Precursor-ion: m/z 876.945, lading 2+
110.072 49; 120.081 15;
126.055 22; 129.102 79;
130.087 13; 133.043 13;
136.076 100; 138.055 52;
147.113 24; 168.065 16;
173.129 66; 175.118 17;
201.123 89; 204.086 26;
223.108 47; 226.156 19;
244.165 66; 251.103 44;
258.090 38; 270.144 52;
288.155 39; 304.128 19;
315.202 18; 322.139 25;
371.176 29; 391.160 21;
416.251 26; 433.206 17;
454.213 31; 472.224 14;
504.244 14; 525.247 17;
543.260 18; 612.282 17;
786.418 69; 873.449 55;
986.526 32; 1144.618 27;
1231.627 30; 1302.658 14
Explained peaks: 129.10 y1-H2O, 130.09 y1-NH3, 133.04 imm. C(cam), 136.08 imm. Y, 147.11 y1, 173.13 a2, 201.12 b2, 223.11 int. SY-CO, 226.16 y2-H2O, 244.17 y2, 251.10 int. SY, 258.09 int. PC[Carbamidomethyl], 270.14 b3-H2O, 288.16 b3, 304.13 int. SYA-H2O, 315.20 y3, 322.14 int. SYA, 371.18 int. PC[Carbamidomethyl]L, 416.25 y4, 433.21 b4-H2O, 472.22 int. PC[Carbamidomethyl]LT, 504.24 b5-H2O, 543.26 int. PC[Carbamidomethyl]LTA, 786.42 y7, 873.45 y8, 986.53 y9, 1231.63 y12
Proposed peptide: SLSYASSALSPC[Carbamidomethyl]LTAPK
Assignment confidence: 99%
Also possible: -
Modified residues: carbamidomethylation on C12; Elemental formula: C76H125N19O26S; Matched intensity: 77%; Protein's organism: Homo sapiens; Precursor neutral mass: 1751.875 Da; Order not shown by the fragments: S1-L2, Y4-A5, S6-A8, P11-L13

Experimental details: Material from Homo sapiens was analysed. Experimental condition: material: ejaculated spermatozoa. Fragmentation used: HCD.